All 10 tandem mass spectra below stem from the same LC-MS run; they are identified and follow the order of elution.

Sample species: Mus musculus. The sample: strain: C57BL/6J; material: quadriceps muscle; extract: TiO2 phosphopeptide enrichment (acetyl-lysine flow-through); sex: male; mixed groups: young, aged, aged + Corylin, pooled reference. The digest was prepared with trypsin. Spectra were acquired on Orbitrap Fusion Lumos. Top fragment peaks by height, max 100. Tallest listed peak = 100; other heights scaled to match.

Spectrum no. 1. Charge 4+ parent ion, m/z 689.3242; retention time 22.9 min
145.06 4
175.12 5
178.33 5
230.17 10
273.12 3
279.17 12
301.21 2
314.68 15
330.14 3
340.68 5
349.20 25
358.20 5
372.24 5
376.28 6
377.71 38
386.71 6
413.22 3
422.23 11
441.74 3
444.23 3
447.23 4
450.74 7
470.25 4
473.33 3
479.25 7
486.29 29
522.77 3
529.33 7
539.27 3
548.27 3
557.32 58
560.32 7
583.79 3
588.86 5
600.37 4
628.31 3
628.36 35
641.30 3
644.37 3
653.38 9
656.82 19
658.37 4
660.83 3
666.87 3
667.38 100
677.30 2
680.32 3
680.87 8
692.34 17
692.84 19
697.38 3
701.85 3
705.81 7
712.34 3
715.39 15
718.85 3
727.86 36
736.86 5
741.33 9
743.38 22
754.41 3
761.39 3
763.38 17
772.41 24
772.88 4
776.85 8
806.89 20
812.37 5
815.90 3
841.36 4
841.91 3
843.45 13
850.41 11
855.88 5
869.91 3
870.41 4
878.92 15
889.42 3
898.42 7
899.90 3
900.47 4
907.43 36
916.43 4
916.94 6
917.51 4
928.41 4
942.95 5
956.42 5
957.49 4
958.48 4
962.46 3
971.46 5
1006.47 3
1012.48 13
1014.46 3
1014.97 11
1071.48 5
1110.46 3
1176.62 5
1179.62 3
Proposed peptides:
- [TMT6plex]-AANAASGAGGSSAAAGSRPGDGGS[Phospho]LGSGAR | secure, 99%
Monoisotopic mass: 2753.2681 Da; Protein match: Protein CDV3 (Cdv3, Q4VAA2); Residues: 28-57; Protein's organism: Mus musculus; Residues whose order the peaks leave open: S17-R18, P19-D21, G22-S24, G26-A29
Fragment ions:
145.06 → int(SG)
175.12 → y1
230.17 → intact tag
273.12 → int(SGAG)
301.21 → b1
372.24 → b2
447.23 → y5
486.29 → b3
529.33 → a4
557.32 → b4
560.32 → y6
600.37 → a5
628.31 → y14-H3PO4 2+
628.36 → b5
656.82 → y15-H3PO4 2+
677.30 → y14 2+
692.34 → y16-H3PO4 2+
692.84 → y16-H3PO4 2+ iso1
697.38 → b6-H2O
705.81 → y15 2+
715.39 → b6
727.86 → y17-H3PO4 2+
741.33 → y16 2+
743.38 → y9-H3PO4
754.41 → b7-H2O
763.38 → y18-H3PO4 2+
772.41 → b7
776.85 → y17 2+
806.89 → y19-H3PO4 2+
812.37 → y18 2+
841.36 → y9
843.45 → b8
850.41 → y20-H3PO4 2+
855.88 → y19 2+
878.92 → y21-H3PO4 2+
900.47 → b9
907.43 → y22-H3PO4 2+
942.95 → y23-H3PO4 2+
956.42 → y22 2+
957.49 → b10
971.46 → y24-H3PO4 2+
1012.48 → y12-H3PO4
1014.97 → y25-H3PO4 2+
1110.46 → y12

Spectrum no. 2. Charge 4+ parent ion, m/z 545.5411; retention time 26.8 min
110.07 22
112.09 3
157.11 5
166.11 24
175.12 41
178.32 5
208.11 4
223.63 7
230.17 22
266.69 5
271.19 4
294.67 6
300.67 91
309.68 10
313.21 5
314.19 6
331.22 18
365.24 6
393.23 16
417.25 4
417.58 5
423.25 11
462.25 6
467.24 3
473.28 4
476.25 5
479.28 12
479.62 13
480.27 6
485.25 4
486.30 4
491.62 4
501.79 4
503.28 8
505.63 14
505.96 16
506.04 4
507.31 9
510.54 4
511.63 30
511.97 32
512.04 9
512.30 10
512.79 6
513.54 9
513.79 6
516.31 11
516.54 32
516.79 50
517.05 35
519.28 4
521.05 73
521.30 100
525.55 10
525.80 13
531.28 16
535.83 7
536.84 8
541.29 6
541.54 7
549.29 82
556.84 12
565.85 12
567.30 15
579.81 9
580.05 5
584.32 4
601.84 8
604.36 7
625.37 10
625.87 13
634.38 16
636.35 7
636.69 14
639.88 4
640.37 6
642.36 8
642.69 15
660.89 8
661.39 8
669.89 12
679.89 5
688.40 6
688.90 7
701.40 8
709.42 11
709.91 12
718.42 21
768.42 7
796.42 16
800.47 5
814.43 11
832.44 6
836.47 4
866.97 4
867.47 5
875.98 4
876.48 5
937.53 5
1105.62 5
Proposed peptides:
- [TMT6plex]-YSS[Phospho]PPAHVK[TMT6plex]VEDRR | probable, 95%
Monoisotopic mass: 2178.1352 Da; Protein match: Titin (Ttn, A2ASS6); Residues: 33931-33944; Protein's organism: Mus musculus; Residues whose order the peaks leave open: K9-E11
Fragment ions:
110.07 → H immonium
112.09 → R-NH3 immonium
157.11 → y1-H2O
166.11 → y2 2+
175.12 → y1
223.63 → y3 2+
230.17 → intact tag
313.21 → y2-H2O
314.19 → y2-NH3
331.22 → y2
365.24 → a1
393.23 → b1
423.25 → y8 3+
462.25 → b2-H2O
476.25 → b7-H3PO4 2+
479.28 → y10 3+
479.62 → y10 3+ iso1
480.27 → b2
507.31 → y6-H2O 2+
511.63 → y11 3+
511.97 → y11 3+ iso1
516.31 → y6 2+
521.05 → parent-H3PO4 4+
521.30 → parent-H3PO4 4+ iso1
541.29 → parent-NH3 4+
541.54 → parent-NH3 4+ iso1
549.29 → b3-H3PO4
556.84 → y7-H2O 2+
565.85 → y7 2+
567.30 → y12 3+
625.37 → y8-H2O 2+
625.87 → y8-NH3 2+
634.38 → y8 2+
660.89 → y9-H2O 2+
661.39 → y9-NH3 2+
669.89 → y9 2+
701.40 → int(K[TMT6plex]VED)
709.42 → y10-H2O 2+
709.91 → y10-NH3 2+
718.42 → y10 2+
814.43 → b6-H3PO4
875.98 → b12-H3PO4 2+
876.48 → b12-H3PO4 2+ iso1

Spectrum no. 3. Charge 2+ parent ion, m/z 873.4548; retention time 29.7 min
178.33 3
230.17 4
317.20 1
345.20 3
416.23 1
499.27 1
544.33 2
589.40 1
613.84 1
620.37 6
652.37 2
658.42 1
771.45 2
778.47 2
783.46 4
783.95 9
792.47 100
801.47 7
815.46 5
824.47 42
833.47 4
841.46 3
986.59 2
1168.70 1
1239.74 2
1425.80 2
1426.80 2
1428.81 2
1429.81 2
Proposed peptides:
- [TMT6plex]-DAM[Oxidation]VSQLS[Phospho]RGK[TMT6plex] | probable, 95%
Monoisotopic mass: 1744.8949 Da; Protein match: Myosin-4 (Myh4, Q5SX39); Residues: 1299-1309; Protein's organism: Mus musculus; Residues whose order the peaks leave open: M3-S5, Q6-S8, R9-K11
Fragment ions:
230.17 → intact tag
317.20 → a1
345.20 → b1
416.23 → b2
499.27 → y6 2+
589.40 → y3
652.37 → y10-H3PO4 2+
658.42 → y4-H3PO4
824.47 → parent-H3PO4 2+
841.46 → parent-CH4SO 2+
986.59 → y7-H3PO4

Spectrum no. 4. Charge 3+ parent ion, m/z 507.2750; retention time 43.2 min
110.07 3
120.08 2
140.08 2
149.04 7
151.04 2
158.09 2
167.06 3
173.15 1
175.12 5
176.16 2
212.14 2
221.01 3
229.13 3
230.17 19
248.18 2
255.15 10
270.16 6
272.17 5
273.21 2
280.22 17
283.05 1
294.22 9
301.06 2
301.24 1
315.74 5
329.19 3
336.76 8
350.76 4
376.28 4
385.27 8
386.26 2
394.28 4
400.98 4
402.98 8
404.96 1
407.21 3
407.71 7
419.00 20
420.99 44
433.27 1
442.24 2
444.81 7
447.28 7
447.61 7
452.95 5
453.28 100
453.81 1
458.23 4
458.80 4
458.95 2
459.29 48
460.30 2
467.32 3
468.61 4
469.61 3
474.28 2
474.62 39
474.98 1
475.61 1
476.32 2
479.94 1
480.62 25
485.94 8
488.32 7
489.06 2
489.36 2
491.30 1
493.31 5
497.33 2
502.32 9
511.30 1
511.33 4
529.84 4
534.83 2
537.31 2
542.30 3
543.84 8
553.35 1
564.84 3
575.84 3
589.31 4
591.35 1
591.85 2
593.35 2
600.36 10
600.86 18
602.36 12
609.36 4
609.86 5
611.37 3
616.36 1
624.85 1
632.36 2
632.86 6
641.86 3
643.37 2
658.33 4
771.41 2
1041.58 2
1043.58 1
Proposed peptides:
- [TMT6plex]-K[TMT6plex]LS[Phospho]FSM[Oxidation]PR | probable, 95%
Monoisotopic mass: 1518.8035 Da; Protein match: AHNAK nucleoprotein 2 (Ahnak2, A0A7N9VR94); Residues: 2764-2771; Protein's organism: Mus musculus; Residues whose order the peaks leave open: S3-M6
Fragment ions:
120.08 → F immonium
158.09 → y1-NH3
175.12 → y1
230.17 → intact tag
255.15 → y2-NH3
272.17 → y2
294.22 → b1 2+
350.76 → b2 2+
385.27 → b3-H3PO4 2+
442.24 → y4-CH4SO
458.80 → b4-H3PO4 2+
474.62 → parent-H3PO4 3+
485.94 → parent-CH4SO 3+
502.32 → b5-H3PO4 2+
542.30 → b5-H2O 2+
575.84 → b6-H3PO4 2+
589.31 → y5-CH4SO

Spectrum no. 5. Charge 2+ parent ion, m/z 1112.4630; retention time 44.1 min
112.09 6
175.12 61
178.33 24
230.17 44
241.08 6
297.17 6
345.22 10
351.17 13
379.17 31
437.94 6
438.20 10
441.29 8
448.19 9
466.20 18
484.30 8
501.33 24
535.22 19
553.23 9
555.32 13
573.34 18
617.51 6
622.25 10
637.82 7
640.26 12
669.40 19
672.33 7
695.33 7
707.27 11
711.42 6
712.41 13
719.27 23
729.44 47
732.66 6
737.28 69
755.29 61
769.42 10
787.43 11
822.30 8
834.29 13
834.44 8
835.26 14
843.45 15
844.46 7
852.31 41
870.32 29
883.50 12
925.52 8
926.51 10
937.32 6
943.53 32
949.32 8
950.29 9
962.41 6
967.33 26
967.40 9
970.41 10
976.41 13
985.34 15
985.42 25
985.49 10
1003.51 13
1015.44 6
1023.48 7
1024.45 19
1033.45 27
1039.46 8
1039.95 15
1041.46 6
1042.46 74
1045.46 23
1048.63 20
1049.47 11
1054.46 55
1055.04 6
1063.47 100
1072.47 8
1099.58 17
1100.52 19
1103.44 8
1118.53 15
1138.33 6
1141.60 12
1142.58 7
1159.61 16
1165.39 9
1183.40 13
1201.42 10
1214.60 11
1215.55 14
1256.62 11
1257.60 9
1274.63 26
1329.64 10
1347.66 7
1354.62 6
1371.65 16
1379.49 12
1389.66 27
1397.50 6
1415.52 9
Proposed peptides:
- [TMT6plex]-C[Methylthio]SSS[Phospho]DDDTDVDVEGLRR | probable, 95%
- [TMT6plex]-C[Methylthio]SS[Phospho]SDDDTDVDVEGLRR | outside chance, 5%
Positional isomers that this scan does not fully resolve.
Monoisotopic mass: 2222.9024 Da; Protein match: Pre-B-cell leukemia transcription factor-interacting protein 1 (Pbxip1, Q3TVI8); Residues: 141-157; Protein's organism: Mus musculus; Residues whose order the peaks leave open: S4-D5, T8-D9, V12-E13, G14-R16
Fragment ions under the best match:
112.09 → R-NH3 immonium
175.12 → y1
230.17 → intact tag
351.17 → a1
379.17 → b1
438.20 → a2
448.19 → b2-H2O
466.20 → b2
484.30 → y4-NH3
501.33 → y4
535.22 → b3-H2O
553.23 → b3
622.25 → b4-H3PO4
637.82 → y11 2+
695.33 → y12 2+
711.42 → y6-H2O
712.41 → y6-NH3
729.44 → y6
737.28 → b5-H3PO4
835.26 → b5
844.46 → y7
852.31 → b6-H3PO4
925.52 → y8-H2O
926.51 → y8-NH3
943.53 → y8
950.29 → b6
967.33 → b7-H3PO4
976.41 → b16-H3PO4 2+
1063.47 → parent-H3PO4 2+
1141.60 → y10-H2O
1142.58 → y10-NH3
1159.61 → y10
1183.40 → b9-H3PO4
1256.62 → y11-H2O
1257.60 → y11-NH3
1274.63 → y11
1371.65 → y12-H2O
1389.66 → y12
1397.50 → b11-H3PO4

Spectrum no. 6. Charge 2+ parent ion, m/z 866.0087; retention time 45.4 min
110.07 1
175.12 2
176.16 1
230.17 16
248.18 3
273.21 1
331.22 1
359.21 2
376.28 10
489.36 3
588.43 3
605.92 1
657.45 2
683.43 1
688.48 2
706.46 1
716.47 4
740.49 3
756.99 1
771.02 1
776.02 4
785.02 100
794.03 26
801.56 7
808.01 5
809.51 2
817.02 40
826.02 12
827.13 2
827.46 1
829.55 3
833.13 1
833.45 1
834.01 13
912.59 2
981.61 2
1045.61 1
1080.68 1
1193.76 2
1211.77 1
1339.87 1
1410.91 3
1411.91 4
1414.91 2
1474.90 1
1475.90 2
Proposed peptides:
- [TMT6plex]-EK[TMT6plex]IM[Oxidation]S[Phospho]VIK[TMT6plex] | secure, 99%
Monoisotopic mass: 1730.0022 Da; Protein match: Sarcoplasmic/endoplasmic reticulum calcium ATPase 1 (Atp2a1, Q8R429); Residues: 543-550; Protein's organism: Mus musculus; Residues whose order the peaks leave open: M4-S5
Fragment ions:
230.17 → intact tag
331.22 → a1
359.21 → b1
376.28 → y1
489.36 → y2
588.43 → y3
657.45 → y4-H3PO4
688.48 → a2
716.47 → b2
801.56 → a3
817.02 → parent-H3PO4 2+
829.55 → b3
834.01 → parent-CH4SO 2+
912.59 → b4-CH4SO
1045.61 → b5-H3PO4

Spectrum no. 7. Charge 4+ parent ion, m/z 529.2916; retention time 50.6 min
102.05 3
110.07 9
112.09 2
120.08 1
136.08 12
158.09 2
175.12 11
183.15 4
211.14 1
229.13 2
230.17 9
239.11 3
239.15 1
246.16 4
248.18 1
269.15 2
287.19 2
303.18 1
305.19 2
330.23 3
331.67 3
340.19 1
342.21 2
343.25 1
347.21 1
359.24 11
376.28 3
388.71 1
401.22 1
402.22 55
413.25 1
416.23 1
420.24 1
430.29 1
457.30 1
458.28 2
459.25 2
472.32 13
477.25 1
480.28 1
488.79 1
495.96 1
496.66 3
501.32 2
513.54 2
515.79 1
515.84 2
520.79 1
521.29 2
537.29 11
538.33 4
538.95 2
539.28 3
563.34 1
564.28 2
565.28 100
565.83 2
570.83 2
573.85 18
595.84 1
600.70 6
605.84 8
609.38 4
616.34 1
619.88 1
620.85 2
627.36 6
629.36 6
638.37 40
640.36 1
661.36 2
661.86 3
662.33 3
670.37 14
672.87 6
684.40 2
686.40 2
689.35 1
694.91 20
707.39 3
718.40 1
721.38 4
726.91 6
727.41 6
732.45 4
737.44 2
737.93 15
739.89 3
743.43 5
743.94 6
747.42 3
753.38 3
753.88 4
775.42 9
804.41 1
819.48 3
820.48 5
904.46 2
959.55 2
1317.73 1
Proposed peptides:
- [TMT6plex]-GDYPLEAVRM[Oxidation]QHLIAR | secure, 99%
Monoisotopic mass: 2113.1305 Da; Protein match: Pyruvate kinase PKM (Pkm, P52480); Residues: 368-383; Protein's organism: Mus musculus; Residues whose order the peaks leave open: A7-V8, R9-M10
Fragment ions:
102.05 → E immonium
110.07 → H immonium
112.09 → R-NH3 immonium
136.08 → Y immonium
158.09 → y1-NH3
175.12 → y1
183.15 → int(PL-CO)
211.14 → int(PL)
229.13 → y2-NH3
230.17 → intact tag
246.16 → y2
287.19 → b1
305.19 → y5 2+
340.19 → int(PLE)
342.21 → y3-NH3
359.24 → y3
402.22 → b2
472.32 → y4
488.79 → y8-CH4SO 2+
520.79 → y8 2+
521.29 → y8 2+ iso1
537.29 → a3
565.28 → b3
573.85 → y10-CH4SO 2+
605.84 → y10 2+
609.38 → y5
638.37 → y11-CH4SO 2+
661.36 → y11-H2O 2+
661.86 → y11-NH3 2+
662.33 → b4
670.37 → y11 2+
689.35 → b10 2+
694.91 → y12-CH4SO 2+
718.40 → y12-NH3 2+
726.91 → y12 2+
727.41 → y12 2+ iso1
737.44 → y6
747.42 → a5
753.38 → b11 2+
753.88 → b11 2+ iso1
775.42 → b5
820.48 → y7-CH4SO
904.46 → b6

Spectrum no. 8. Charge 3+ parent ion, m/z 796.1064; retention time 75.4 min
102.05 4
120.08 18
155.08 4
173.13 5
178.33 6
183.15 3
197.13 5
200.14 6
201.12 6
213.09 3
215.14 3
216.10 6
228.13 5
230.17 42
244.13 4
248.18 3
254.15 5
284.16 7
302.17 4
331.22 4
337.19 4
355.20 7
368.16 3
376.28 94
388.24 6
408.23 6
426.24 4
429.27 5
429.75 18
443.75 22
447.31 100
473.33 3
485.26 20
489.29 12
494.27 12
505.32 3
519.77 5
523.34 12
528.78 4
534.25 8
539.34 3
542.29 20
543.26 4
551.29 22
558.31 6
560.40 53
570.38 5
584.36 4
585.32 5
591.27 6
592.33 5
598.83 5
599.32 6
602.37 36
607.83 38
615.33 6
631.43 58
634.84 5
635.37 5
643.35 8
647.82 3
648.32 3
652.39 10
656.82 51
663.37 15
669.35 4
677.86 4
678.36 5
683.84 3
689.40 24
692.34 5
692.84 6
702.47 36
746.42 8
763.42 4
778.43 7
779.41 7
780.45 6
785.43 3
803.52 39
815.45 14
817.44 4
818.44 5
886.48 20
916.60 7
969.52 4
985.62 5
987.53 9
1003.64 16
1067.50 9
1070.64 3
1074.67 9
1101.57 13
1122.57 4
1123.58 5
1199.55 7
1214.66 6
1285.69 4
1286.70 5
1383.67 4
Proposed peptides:
- [TMT6plex]-SATISGS[Phospho]ATNLASLTAALAK[TMT6plex] | secure, 99%
Monoisotopic mass: 2385.2922 Da; Protein match: Kinesin family member 13B (Kif13b, A0A286YCV9); Residues: 1812-1831; Protein's organism: Mus musculus; Residues whose order the peaks leave open: S1-A2, S7-N10
Fragment ions:
173.13 → int(IS-CO)
197.13 → int(TI-H2O)
200.14 → int(NL-CO)
201.12 → int(IS)
215.14 → int(TI)
216.10 → int(TN)
228.13 → int(NL)
230.17 → intact tag
244.13 → int(TAA)
284.16 → int(TIS-H2O)
302.17 → int(TIS)
376.28 → y1
388.24 → b2
447.31 → y2
489.29 → b3
560.40 → y3
584.36 → b4-H2O
602.37 → b4
631.43 → y4
689.40 → b5
702.47 → y5
746.42 → b6
803.52 → y6
815.45 → b7-H3PO4
886.48 → b8-H3PO4
916.60 → y7
985.62 → y8-H2O
987.53 → b9-H3PO4
1003.64 → y8
1067.50 → b9-H2O
1074.67 → y9
1101.57 → b10-H3PO4
1199.55 → b10
1214.66 → b11-H3PO4
1285.69 → b12-H3PO4
1286.70 → b12-H3PO4 iso1
1383.67 → b12

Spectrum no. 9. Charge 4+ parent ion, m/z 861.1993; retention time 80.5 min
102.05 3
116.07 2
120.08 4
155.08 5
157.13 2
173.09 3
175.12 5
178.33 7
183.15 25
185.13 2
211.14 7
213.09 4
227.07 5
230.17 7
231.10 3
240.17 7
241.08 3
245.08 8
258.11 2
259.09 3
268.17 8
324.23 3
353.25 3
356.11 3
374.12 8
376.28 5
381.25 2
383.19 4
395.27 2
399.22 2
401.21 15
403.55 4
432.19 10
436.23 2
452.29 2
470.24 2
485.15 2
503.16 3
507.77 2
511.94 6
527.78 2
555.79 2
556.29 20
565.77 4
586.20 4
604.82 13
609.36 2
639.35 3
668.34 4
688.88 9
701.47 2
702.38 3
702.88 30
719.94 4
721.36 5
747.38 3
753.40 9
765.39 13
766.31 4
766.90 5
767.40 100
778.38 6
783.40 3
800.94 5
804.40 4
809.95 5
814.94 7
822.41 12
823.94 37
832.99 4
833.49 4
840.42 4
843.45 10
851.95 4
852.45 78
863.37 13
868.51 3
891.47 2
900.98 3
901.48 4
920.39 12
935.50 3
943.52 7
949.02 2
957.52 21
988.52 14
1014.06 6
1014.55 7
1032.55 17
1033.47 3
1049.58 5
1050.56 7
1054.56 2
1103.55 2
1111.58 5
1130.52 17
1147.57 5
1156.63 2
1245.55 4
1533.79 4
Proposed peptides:
- [TMT6plex]-NK[TMT6plex]FGC[Methylthio]GPPVEIGPILAVDPLGPPTS[Phospho]PER | probable, 95%
Monoisotopic mass: 3440.7643 Da; Protein match: Titin (Ttn, A2ASS6); Residues: 17062-17089; Protein's organism: Mus musculus; Residues whose order the peaks leave open: N1-K2, F3-C5, P8-V9, P23-S25, P26-E27
Fragment ions:
102.05 → E immonium
120.08 → F immonium
155.08 → int(GP)
157.13 → int(LA-CO)
175.12 → y1
183.15 → int(PI-CO)
185.13 → int(LA)
211.14 → int(PI)
213.09 → int(DP)
230.17 → intact tag
268.17 → int(IGP)
324.23 → int(PIL)
381.25 → int(IGPI)
383.19 → y7-H3PO4 2+
395.27 → int(PILA)
399.22 → int(VEIG)
401.21 → y3
432.19 → y7 2+
470.24 → y4-H3PO4
527.78 → b5 2+
556.29 → b6 2+
565.77 → y10 2+
604.82 → b7 2+
609.36 → int(PILAVD)
668.34 → y6-H3PO4
701.47 → b2
702.88 → b9 2+
765.39 → y7-H3PO4
766.31 → y6
767.40 → b10 2+
814.94 → b11-H2O 2+
822.41 → y8-H3PO4
823.94 → b11 2+
843.45 → b12-H2O 2+
852.45 → b12 2+
863.37 → y7
900.98 → b13 2+
901.48 → b13 2+ iso1
920.39 → y8
935.50 → y9-H3PO4
949.02 → b14-NH3 2+
957.52 → b14 2+
1014.06 → b15 2+
1032.55 → y10-H3PO4
1033.47 → y9
1049.58 → b16 2+
1054.56 → b5
1111.58 → b6
1130.52 → y10
1147.57 → y11-H3PO4
1156.63 → b18 2+
1245.55 → y11
1533.79 → b10

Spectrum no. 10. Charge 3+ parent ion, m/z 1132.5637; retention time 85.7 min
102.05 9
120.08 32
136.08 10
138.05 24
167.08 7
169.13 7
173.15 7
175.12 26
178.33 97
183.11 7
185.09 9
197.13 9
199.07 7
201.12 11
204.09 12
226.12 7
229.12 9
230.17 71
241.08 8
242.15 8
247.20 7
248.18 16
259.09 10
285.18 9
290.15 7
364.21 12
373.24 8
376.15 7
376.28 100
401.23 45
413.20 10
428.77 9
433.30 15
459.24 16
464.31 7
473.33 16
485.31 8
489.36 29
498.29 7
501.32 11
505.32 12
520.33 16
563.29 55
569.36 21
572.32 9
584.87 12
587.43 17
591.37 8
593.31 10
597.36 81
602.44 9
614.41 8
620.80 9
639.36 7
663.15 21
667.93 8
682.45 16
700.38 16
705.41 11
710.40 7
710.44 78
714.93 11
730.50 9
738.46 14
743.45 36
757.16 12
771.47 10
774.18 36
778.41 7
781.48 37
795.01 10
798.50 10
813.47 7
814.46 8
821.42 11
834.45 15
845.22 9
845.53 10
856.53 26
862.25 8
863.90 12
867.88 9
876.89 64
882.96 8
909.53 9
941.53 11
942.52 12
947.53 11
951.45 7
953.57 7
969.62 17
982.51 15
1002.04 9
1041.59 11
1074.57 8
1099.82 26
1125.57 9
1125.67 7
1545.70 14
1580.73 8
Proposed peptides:
- [TMT6plex]-SAILEILSSTVEDSGQYNC[Methylthio]YIENASGK[TMT6plex] | probable, 90%
Monoisotopic mass: 3394.6678 Da; Protein match: Titin (Ttn, A2ASS6); Residues: 8810-8836; Protein's organism: Mus musculus; Residues whose order the peaks leave open: S1-I3, S8-Y20
Fragment ions:
102.05 → E immonium
136.08 → Y immonium
230.17 → intact tag
376.28 → y1
433.30 → y2
473.33 → a3
501.32 → b3
520.33 → y3
591.37 → y4
614.41 → b4
705.41 → y5
743.45 → b5
834.45 → y6
856.53 → b6
947.53 → y7
969.62 → b7
1125.67 → b9-H2O